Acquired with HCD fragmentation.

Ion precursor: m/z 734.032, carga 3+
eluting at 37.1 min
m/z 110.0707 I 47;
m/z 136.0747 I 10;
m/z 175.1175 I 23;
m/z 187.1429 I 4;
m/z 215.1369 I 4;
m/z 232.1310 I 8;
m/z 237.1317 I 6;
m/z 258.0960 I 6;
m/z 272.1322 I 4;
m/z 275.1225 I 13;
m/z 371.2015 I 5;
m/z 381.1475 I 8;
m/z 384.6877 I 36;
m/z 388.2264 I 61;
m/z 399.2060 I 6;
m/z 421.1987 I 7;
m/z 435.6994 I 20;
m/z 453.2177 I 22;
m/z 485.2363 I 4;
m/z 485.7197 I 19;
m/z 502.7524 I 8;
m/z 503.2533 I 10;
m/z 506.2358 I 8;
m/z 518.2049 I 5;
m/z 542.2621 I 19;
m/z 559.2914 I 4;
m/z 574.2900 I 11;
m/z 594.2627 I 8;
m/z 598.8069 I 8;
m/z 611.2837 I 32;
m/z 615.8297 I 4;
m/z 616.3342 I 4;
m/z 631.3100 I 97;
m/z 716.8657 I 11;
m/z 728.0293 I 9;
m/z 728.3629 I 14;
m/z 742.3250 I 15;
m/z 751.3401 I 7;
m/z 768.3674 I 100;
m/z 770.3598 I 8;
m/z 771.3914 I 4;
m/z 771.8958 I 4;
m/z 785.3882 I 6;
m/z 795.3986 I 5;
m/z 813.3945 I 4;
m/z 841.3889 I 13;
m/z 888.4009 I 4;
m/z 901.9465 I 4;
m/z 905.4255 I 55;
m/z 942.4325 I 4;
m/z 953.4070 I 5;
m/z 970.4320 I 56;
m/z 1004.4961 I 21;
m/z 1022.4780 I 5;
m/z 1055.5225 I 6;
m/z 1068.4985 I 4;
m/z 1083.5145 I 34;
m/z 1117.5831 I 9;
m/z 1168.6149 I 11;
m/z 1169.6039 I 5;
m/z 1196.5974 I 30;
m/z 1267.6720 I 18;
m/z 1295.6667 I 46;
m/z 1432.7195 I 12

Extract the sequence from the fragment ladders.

For precursor m/z 734.032 and charge 3+: neutral mass 2199.074 Da.

Here is the y series, read from the C-terminus and starting from water plus a proton (19.018):
y1 175.1175: +156.0997 = R
y3 388.2264: +213.1089 = a gap (could be G + R, or N + V, in either order)
y4 503.2533: +115.0269 = D
y5 574.2900: +71.0367 = A
y6 631.3100: +57.0200 = G
y7 768.3674: +137.0574 = H
y8 905.4255: +137.0581 = H
y9 1004.4961: +99.0706 = V
y10 1117.5831: +113.0870 = L/I
Gap between the last y ion and the whole peptide (MH+): 1082.50 = residues left unassigned

For the b series, read from the N-terminus and start from a proton (1.007):
b ion 399.2060: +398.1987 = residues left unassigned
b ion 611.2837: +212.0777 = a gap (could be D + P, in either order)
b ion 742.3250: +131.0413 = M
b ion 841.3889: +99.0639 = V
b ion 970.4320: +129.0431 = E
b ion 1083.5145: +113.0825 = L/I
b ion 1196.5974: +113.0829 = L/I
b ion 1295.6667: +99.0693 = V
b ion 1432.7195: +137.0528 = H

The steps fix [398.1987][212.0777]MVELLVHHGAD[213.1089]R, where a mass stands for residues that they leave open. Mass does not tell L from I, so L stands for either.

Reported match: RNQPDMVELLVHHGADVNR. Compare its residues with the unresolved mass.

Gap 398.1987 -> RNQ (398.203)
Gap 212.0777 -> PD (212.080)
Gap 213.1089 -> VN (213.111)
Whole peptide: calculated 2199.097 Da, measured 2199.074.

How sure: very high, 99%
Fragment annotation:
y1: 175.1175
y3: 388.2264
y4: 503.2533
y5: 574.2900
y6: 631.3100
y7: 768.3674
y7++: 384.6877
y8: 905.4255
y8++: 453.2177
y9: 1004.4961
y9++: 502.7524
y10: 1117.5831
y10++: 559.2914
y11++: 615.8297
b3: 399.2060
b5: 611.2837
b6: 742.3250
b7: 841.3889
b7++: 421.1987
b8: 970.4320
b8++: 485.7197
b9: 1083.5145
b9++: 542.2621
b10: 1196.5974
b10++: 598.8069
b11: 1295.6667
b12: 1432.7195
b12++: 716.8657
b13++: 785.3882
y2-NH3: 272.1322
y3-NH3: 371.2015
y7-NH3: 751.3401
y8-NH3: 888.4009
b5-NH3: 594.2627
b8-NH3: 953.4070
a7: 813.3945
a8: 942.4325
a9: 1055.5225
a11: 1267.6720
p-H2O+++: 728.0293
p-NH3+++: 728.3629
int VH: 237.1317
int HH: 275.1225
int HGAD: 381.1475
imm. H: 110.0707
y11++ isotope: 616.3342